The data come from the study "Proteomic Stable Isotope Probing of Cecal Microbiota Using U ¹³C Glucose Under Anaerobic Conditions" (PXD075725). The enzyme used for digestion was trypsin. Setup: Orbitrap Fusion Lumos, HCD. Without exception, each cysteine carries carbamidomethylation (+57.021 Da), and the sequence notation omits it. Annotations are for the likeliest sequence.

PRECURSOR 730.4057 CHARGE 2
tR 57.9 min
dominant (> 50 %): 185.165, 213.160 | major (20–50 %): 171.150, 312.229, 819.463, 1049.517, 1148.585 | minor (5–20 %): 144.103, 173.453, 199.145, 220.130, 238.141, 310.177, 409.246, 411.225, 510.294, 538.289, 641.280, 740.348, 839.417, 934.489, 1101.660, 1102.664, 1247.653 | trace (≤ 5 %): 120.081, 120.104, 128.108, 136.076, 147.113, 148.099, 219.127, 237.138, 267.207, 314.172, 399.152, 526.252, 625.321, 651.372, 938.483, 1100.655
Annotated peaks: [(147.113, "y1"), (310.177, "y2"), (409.246, "y3"), (538.289, "y4"), (651.372, "y5"), (819.463, "y7"), (934.489, "y8"), (1049.517, "y9"), (1148.585, "y10"), (1247.653, "y11"), (213.160, "b2"), (312.229, "b3"), (185.165, "a2"), (171.150, "int VV-CO"), (199.145, "int VV"), (314.172, "int VVD"), (399.152, "int DDPA"), (411.225, "int PALE"), (510.294, "int PALEV"), (136.076, "immonium Y")]
Candidate peptides:
1) VIVVDDPALEVYK	99%
Elemental formula: C68H110N14O21; Error: -0.1 ppm; Share of listed intensity explained: 79%; Bond coverage: 10 of 12; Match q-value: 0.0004; Order not shown by the fragments: V1-I2, P7-A8